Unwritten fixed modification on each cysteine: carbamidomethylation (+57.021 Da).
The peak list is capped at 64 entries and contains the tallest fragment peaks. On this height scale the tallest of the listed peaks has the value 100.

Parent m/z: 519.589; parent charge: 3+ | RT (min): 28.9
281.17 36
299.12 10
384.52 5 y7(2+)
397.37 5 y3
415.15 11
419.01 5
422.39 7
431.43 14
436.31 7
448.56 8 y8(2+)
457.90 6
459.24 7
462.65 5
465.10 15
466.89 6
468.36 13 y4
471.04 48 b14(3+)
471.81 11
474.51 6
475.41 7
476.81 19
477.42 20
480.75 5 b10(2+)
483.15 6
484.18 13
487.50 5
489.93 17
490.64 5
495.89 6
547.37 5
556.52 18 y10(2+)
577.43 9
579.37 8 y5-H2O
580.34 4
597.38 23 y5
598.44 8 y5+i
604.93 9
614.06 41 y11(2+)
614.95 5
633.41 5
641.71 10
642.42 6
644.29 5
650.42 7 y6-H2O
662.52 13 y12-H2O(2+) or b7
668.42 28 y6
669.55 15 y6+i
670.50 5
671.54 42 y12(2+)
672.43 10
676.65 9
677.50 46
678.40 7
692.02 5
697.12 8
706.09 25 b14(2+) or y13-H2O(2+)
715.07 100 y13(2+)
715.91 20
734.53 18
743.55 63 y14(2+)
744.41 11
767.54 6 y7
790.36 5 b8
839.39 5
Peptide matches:
1. AGSDDTDKVAEAIHK (confident, 99%)
Explained intensity: 52% | Protein: Branched-chain amino acids ABC transporter-periplasmic leucine binding subunit (livK, Q88NR4) | Species: Pseudomonas putida | Observed mass: 1555.745 Da

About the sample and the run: Source species: Pseudomonas putida KT2440. Recorded for this sample: strain: KT2440; material: PHA granules; medium: M63 nitrogen-limited minimal medium with 15 mM sodium octanoate; time: 24 hours; extract: sucrose gradient granule isolation. Cleaved with trypsin. Spectra were recorded on LTQ Orbitrap Velos using CID fragmentation. Fragment tolerance: 0.5 m/z.